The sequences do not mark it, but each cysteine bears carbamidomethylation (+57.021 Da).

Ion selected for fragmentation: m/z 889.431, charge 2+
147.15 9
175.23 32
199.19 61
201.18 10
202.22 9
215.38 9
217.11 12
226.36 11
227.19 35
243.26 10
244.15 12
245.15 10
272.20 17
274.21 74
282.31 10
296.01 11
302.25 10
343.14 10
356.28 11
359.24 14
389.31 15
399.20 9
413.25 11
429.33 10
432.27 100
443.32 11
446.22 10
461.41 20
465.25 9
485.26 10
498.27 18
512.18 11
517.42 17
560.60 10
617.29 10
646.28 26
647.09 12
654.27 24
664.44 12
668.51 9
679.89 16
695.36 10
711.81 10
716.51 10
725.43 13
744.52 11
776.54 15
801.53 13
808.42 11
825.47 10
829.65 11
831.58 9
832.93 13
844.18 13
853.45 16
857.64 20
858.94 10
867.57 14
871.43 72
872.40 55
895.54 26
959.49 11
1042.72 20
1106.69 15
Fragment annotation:
* 175.23 = y(1)
* 274.21 = y(2)
* 389.31 = y(3)
* 517.42 = y(4)
* 725.43 = y(6)
* 959.49 = y(8)
* 668.51 = y(11)++
* 776.54 = y(13)++
* 832.93 = y(14)++
* 227.19 = b(2)
* 356.28 = b(3)
* 443.32 = b(4)
* 801.53 = b(7)-H2O
* 199.19 = a(2)
* 654.27 = y(5) or b(6)-H2O
* 1106.69 = y(9) or b(10)-H2O
Putative peptide: LIESTQFSM(+15.99)AHQDVR (99%)
Modified residues: oxidation on M9
Explained intensity: 32%
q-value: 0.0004
Precursor neutral mass: 1776.847 Da

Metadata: Conditions of this sample: organism: Salmonella enterica serovar Typhimurium; material: cells; medium: M9CA medium with glucose. Digest: trypsin. Instrument for these spectra: Orbitrap Fusion Lumos. Fragment m/z values are accurate only to about 0.5.